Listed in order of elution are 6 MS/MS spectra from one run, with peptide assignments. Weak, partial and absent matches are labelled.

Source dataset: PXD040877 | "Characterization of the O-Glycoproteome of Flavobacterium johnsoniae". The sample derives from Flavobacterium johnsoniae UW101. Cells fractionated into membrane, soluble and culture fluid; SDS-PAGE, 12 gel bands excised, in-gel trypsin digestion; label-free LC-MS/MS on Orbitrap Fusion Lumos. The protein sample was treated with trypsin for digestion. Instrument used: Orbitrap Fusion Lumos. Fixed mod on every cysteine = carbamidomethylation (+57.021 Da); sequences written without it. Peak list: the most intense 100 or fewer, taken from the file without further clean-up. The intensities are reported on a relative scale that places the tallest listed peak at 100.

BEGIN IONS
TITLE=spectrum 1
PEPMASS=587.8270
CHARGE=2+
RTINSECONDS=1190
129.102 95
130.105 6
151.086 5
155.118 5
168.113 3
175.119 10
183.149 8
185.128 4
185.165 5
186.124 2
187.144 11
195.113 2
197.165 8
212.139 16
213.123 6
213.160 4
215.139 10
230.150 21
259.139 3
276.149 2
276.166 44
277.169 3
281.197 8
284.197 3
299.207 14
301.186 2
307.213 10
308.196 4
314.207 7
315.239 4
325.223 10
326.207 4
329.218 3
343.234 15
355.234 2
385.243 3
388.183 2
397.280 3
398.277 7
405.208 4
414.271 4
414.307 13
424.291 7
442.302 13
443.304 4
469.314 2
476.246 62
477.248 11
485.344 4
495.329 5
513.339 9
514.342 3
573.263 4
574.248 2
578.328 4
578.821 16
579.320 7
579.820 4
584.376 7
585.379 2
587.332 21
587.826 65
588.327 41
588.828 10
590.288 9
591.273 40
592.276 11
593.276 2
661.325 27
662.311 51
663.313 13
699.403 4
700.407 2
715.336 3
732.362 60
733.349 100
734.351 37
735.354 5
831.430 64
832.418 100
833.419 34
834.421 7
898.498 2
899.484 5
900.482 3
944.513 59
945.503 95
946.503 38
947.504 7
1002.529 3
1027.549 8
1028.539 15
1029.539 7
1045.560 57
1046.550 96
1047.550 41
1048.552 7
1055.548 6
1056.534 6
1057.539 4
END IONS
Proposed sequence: KTIVAAN[+0.9840]AETR
Conf.: very strong, 99%
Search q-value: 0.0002
Fragment matches: 175.119 (y1+); 185.165 (internal IV-CO); 187.144 (internal TI-CO); 212.139 (b2-H2O+); 213.123 (b2-NH3+); 213.160 (internal IV); 215.139 (internal TI); 230.150 (b2+); 259.139 (y2-NH3+); 276.166 (y2+); 277.169 (y2+ M+1); 284.197 (internal IVA); 314.207 (internal TIV); 315.239 (a3+); 325.223 (b3-H2O+); 326.207 (b3-NH3+); 343.234 (b3+); 355.234 (internal IVAA); 385.243 (internal TIVA); 388.183 (y3-NH3+); 405.208 (y3+); 414.307 (a4+); 424.291 (b4-H2O+); 442.302 (b4+); 443.304 (b4+ M+1); 476.246 (y4+); 477.248 (y4+ M+1); 485.344 (a5+); 495.329 (b5-H2O+); 513.339 (b5+); 514.342 (b5+ M+1); 573.263 (y5-H2O+); 574.248 (y5-NH3+); 578.821 (prec-H2O++); 579.320 (prec-H2O++ M+1); 579.820 (prec-H2O++ M+2); 584.376 (b6+); 585.379 (b6+ M+1); 587.826 (prec++); 588.327 (prec++ M+1); 588.828 (prec++ M+2); 591.273 (y5+); 592.276 (y5+ M+1); 593.276 (y5+ M+2); 662.311 (y6+); 663.313 (y6+ M+1); 699.403 (b7+); 700.407 (b7+ M+1); 715.336 (y7-H2O+); 733.349 (y7+); 734.351 (y7+ M+1); 735.354 (y7+ M+2); 832.418 (y8+); 833.419 (y8+ M+1); 834.421 (y8+ M+2); 899.484 (b9+); 900.482 (b9+ M+1); 945.503 (y9+); 946.503 (y9+ M+1); 947.504 (y9+ M+2); 1028.539 (y10-H2O+); 1029.539 (y10-H2O+ M+1); 1046.550 (y10+); 1047.550 (y10+ M+1); 1048.552 (y10+ M+2)

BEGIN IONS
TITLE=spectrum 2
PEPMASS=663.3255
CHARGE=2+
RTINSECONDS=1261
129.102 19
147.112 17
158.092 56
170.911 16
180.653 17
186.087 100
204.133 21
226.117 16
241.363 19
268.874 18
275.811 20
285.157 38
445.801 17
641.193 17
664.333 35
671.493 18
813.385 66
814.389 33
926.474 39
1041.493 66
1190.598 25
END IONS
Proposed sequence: NAVDIGSNHVN[+0.9840]GK
Conf.: moderate, 80%
Close rivals: NAVDIGSN[+0.9840]HVNGK (very weak, 20%)
The peaks do not settle the modification site.
Fragment matches under the best match: 129.102 (y1-H2O+); 147.112 (y1+); 158.092 (a2+); 186.087 (b2+); 204.133 (y2+); 285.157 (b3+); 813.385 (y8+); 814.389 (y8+ M+1); 926.474 (y9+); 1041.493 (y10+)

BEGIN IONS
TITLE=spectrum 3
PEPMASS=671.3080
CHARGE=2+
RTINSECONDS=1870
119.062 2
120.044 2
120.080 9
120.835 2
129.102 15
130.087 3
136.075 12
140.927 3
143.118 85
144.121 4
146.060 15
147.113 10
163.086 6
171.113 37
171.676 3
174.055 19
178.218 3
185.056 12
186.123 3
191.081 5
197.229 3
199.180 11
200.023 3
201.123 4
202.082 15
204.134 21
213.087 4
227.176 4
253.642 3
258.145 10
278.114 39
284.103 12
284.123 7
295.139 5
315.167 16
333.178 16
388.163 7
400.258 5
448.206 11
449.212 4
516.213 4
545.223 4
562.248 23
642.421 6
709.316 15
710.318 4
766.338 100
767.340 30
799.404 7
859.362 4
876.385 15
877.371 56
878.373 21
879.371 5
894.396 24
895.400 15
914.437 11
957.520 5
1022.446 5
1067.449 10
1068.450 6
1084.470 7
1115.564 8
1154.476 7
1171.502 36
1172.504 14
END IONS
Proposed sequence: GISW[+3.9949]QGFNDEGK
Conf.: strong, 90%
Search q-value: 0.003
Fragment matches: 120.080 (imm. F); 129.102 (y1-H2O+); 130.087 (y1-NH3+); 143.118 (a2+); 144.121 (a2+ M+1); 147.113 (y1+); 171.113 (b2+); 186.123 (y2-H2O+); 201.123 (internal IS); 204.134 (y2+); 258.145 (b3+); 278.114 (internal SW[+3.9949]); 315.167 (y3-H2O+); 333.178 (y3+); 448.206 (y4+); 449.212 (y4+ M+1); 545.223 (y5-NH3+); 562.248 (y5+); 709.316 (y6+); 710.318 (y6+ M+1); 766.338 (y7+); 767.340 (y7+ M+1); 1067.449 (y9-NH3+); 1068.450 (y9-NH3+ M+1); 1084.470 (y9+); 1154.476 (y10-NH3+); 1171.502 (y10+); 1172.504 (y10+ M+1)

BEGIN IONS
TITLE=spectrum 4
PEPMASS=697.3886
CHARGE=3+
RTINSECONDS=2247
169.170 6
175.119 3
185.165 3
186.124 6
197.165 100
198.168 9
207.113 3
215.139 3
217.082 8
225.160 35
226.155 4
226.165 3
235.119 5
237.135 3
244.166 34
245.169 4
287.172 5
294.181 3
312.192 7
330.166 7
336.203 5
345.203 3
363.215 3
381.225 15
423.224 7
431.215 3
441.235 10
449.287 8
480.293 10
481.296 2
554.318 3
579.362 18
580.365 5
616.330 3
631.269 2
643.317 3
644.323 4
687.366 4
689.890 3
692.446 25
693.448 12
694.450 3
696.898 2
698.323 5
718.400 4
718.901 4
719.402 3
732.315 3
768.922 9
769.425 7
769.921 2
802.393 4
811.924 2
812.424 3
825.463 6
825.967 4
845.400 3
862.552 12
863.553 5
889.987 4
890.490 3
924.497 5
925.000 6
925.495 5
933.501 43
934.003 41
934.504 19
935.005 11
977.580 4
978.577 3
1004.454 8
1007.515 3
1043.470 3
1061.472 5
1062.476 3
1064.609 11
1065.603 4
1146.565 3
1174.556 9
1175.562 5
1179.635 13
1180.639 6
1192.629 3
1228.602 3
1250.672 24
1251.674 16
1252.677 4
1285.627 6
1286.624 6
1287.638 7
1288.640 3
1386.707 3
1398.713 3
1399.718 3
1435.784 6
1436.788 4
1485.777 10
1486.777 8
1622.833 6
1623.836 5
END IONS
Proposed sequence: [+26.0157]-VVSELTGKADSDGIIVVHPK
Conf.: moderate, 75%
Close rivals: none of these (very weak, 25%)
Fragment matches: 186.124 (internal GK); 197.165 (a2+); 198.168 (a2+ M+1); 215.139 (internal LT); 217.082 (internal SE); 225.160 (b2+); 226.155 (y2-H2O+); 226.165 (b2+ M+1); 235.119 (internal HP); 237.135 (internal VH); 244.166 (y2+); 245.169 (y2+ M+1); 287.172 (internal TGK); 294.181 (b3-H2O+); 312.192 (b3+); 330.166 (internal SEL); 336.203 (internal VVH); 363.215 (y3-H2O+); 381.225 (y3+); 423.224 (b4-H2O+); 431.215 (internal SELT); 441.235 (b4+); 449.287 (internal IVVH); 480.293 (y4+); 481.296 (y4+ M+1); 554.318 (b5+); 579.362 (y5+); 580.365 (y5+ M+1); 643.317 (b13++); 689.890 (y13++); 692.446 (y6+); 693.448 (y6+ M+1); 694.450 (y6+ M+2); 718.400 (y14++); 718.901 (y14++ M+1); 719.402 (y14++ M+2); 768.922 (y15++); 769.425 (y15++ M+1); 769.921 (y15++ M+2); 825.463 (y16++); 825.967 (y16++ M+1); 862.552 (y8+); 863.553 (y8+ M+1); 889.987 (y17++); 890.490 (y17++ M+1); 924.497 (y18-H2O++); 925.000 (y18-H2O++ M+1); 925.495 (y18-H2O++ M+2); 933.501 (y18++); 934.003 (y18++ M+1); 934.504 (y18++ M+2); 935.005 (y18++ M+3); 977.580 (y9+); 978.577 (y9+ M+1); 1064.609 (y10+); 1065.603 (y10+ M+1); 1179.635 (y11+); 1180.639 (y11+ M+1); 1228.602 (b12+); 1250.672 (y12+); 1251.674 (y12+ M+1); 1252.677 (y12+ M+2); 1285.627 (b13+); 1286.624 (b13+ M+1); 1287.638 (b13+ M+2); 1288.640 (b13+ M+3); 1398.713 (b14+); 1399.718 (b14+ M+1); 1435.784 (y14+); 1436.788 (y14+ M+1)

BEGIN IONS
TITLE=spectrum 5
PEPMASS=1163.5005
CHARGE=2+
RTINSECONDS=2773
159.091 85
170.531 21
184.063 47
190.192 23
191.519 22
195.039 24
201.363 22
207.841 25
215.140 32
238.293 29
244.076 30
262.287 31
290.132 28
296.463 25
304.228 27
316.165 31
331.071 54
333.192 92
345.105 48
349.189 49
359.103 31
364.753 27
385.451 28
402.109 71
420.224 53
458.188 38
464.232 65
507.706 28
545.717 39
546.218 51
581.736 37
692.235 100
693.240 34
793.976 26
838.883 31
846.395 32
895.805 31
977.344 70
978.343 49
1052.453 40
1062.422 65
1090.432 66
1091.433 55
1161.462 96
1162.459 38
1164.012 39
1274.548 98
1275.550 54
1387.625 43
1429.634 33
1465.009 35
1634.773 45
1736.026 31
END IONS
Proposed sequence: M[+15.9949]ND[-18.0106]AFDGNNLALLNDDMMWK
Conf.: very weak, 30%
Close rivals: none of these (moderate, 70%)
Fragment matches: 159.091 (imm. W); 244.076 (b2-H2O+); 316.165 (y2-NH3+); 333.192 (y2+); 345.105 (internal NDD); 359.103 (b3+); 458.188 (internal LNDD); 464.232 (y3+); 692.235 (b6+); 693.240 (b6+ M+1); 977.344 (b9+); 978.343 (b9+ M+1); 1052.453 (y8+); 1090.432 (b10+); 1091.433 (b10+ M+1); 1161.462 (b11+); 1162.459 (b11+ M+1); 1274.548 (b12+); 1275.550 (b12+ M+1); 1387.625 (b13+); 1634.773 (y14+)

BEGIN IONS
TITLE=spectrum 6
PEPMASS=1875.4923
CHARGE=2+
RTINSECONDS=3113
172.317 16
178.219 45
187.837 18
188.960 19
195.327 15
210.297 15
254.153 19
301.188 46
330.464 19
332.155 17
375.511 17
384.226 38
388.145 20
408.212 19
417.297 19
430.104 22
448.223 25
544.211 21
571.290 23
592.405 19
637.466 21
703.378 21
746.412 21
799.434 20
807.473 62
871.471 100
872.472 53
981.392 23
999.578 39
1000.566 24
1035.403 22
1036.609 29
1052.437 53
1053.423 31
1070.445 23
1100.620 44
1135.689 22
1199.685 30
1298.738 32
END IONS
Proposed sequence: SFEFTNTGDAPLLIVGAESTLSSIVVTKPAAAIM[+15.9949]PGK isolated at M+1
Conf.: strong, 90%
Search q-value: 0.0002
Fragment matches: 301.188 (y3+); 384.226 (y4-CH4SO+); 388.145 (internal NTGD); 448.223 (y4+); 571.290 (internal PAAAIM[+15.9949]); 703.378 (y7+); 807.473 (y9-CH4SO+); 871.471 (y9+); 872.472 (y9+ M+1); 981.392 (b9-H2O+); 1052.437 (b10-H2O+); 1053.423 (b10-NH3+); 1070.445 (b10+); 1100.620 (y11+); 1135.689 (y12-CH4SO+); 1199.685 (y12+)